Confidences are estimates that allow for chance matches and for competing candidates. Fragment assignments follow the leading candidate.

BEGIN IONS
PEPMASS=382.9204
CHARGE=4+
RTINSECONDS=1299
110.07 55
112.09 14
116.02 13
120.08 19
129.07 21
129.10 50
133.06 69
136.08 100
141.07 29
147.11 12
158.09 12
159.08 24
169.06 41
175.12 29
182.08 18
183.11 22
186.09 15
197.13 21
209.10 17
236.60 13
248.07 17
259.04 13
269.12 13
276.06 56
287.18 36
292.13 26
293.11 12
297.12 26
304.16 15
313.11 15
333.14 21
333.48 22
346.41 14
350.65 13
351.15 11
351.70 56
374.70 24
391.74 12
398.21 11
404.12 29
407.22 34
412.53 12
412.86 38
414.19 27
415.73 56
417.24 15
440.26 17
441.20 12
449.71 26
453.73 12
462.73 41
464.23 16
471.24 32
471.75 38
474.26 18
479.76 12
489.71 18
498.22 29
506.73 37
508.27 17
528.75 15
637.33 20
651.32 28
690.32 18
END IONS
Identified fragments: 182.08: y1+ +Y, 690.32: y5+, 414.19: y6++ +H, 449.71: y7++ +A, 506.73: y8++ +N, 276.06: b2+ +DC(+57.02), 404.12: b3+ +Q, 292.13: y2-H2O+, 293.11: y2-NH3+, 441.20: y7-NH3++, 498.22: y8-NH3++, 248.07: a2+, 110.07: Imm-H, 136.08: Imm-Y
Best candidate: DC(+57.02)QLNAHKDHQY
Posterior probability: 0.99
Close rivals: -
Modifications: carbamidomethylation on C2
Elemental formula: C63H93N21O22S
Monoisotopic mass: 1527.6525 Da
Precursor error: +0.0 ppm
Share of listed intensity explained: 28%
Bonds covered: 7 of 11
Organism: Homo sapiens
Neutral mass: 1527.652 Da
Order not fixed by the main ion series: D1-C2, K8-Q11

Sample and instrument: Biological source: Homo sapiens. Conditions of this sample: strain: HEK293T; material: cells; genotype: FLAG-KAP1 overexpression. Proteins were digested with trypsin. Data were collected with HCD fragmentation on Q Exactive.